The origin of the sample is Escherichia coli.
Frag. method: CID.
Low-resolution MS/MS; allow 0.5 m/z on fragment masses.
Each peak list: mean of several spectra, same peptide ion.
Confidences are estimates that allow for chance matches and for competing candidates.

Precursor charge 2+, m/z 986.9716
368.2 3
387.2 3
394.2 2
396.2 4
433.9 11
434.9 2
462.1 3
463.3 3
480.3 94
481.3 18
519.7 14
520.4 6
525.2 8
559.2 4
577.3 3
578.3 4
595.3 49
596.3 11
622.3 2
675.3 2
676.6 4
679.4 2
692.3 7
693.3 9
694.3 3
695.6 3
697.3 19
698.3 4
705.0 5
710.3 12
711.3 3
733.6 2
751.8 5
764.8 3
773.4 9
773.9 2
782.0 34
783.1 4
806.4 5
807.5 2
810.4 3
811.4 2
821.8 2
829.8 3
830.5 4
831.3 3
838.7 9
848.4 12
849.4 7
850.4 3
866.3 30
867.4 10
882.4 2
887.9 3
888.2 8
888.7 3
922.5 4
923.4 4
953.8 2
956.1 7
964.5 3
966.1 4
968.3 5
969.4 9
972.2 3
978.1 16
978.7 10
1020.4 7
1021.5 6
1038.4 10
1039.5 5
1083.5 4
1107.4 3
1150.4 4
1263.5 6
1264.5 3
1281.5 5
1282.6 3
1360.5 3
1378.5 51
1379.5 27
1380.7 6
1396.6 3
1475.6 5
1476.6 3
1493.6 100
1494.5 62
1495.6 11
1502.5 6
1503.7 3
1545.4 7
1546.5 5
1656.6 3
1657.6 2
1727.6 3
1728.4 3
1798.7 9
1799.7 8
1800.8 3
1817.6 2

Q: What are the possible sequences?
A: E[Glu->pyro-Glu]SVLPGGAIEGDRDDYAAR - 0.99

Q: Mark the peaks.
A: 480.3 [y4], 595.3 [y5], 710.3 [y6], 866.3 [y7], 1038.4 [y9], 519.7 [y9^2+], 782.0 [y15^2+], 838.7 [y16^2+], 622.3 [b7], 693.3 [b8], 806.4 [b9], 1107.4 [b12], 1378.5 [b14], 1493.6 [b15], 1656.6 [b16], 1727.6 [b17], 1798.7 [b18], 462.1 [y4-H2O], 577.3 [y5-H2O], 578.3 [y5-NH3], 692.3 [y6-H2O], 848.4 [y7-H2O], 1020.4 [y9-H2O], 1150.4 [y10-NH3], 675.3 [b8-H2O], 1360.5 [b14-H2O], 1475.6 [b15-H2O], 978.1 [precursor-H2O^2+], 481.3 [y4 isotope], 596.3 [y5 isotope], 694.3 [b8 isotope], 711.3 [y6 isotope], 807.5 [b9 isotope], 867.4 [y7 isotope], 1039.5 [y9 isotope], 1379.5 [b14 isotope], 1494.5 [b15 isotope], 1728.4 [b17 isotope], 1799.7 [b18 isotope]

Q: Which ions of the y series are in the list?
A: y4, y5, y6, y7, y9, y15 and y16.

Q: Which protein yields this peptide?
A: Aerobic glycerol-3-phosphate dehydrogenase (glpD, P13035), residues 383 to 401.